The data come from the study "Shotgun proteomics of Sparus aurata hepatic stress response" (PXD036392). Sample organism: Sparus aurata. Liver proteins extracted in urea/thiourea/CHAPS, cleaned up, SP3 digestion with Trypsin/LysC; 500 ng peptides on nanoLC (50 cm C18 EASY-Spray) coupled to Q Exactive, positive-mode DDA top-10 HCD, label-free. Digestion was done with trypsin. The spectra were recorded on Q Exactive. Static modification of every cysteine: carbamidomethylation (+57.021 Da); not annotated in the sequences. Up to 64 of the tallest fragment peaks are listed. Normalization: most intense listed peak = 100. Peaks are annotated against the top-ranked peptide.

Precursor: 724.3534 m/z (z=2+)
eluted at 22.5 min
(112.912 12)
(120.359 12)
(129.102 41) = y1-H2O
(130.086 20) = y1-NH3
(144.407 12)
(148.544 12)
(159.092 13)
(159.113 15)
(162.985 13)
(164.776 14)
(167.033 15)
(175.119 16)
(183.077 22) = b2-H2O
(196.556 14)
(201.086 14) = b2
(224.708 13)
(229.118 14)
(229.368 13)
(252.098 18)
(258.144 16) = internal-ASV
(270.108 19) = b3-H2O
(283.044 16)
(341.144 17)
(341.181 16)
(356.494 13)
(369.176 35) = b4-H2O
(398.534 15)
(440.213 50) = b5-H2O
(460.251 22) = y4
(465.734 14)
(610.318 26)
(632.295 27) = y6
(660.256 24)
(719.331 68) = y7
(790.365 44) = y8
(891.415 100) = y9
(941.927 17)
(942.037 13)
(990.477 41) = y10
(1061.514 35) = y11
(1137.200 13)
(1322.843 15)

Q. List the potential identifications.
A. EASVAVTASGDNQAK
Probability: 99%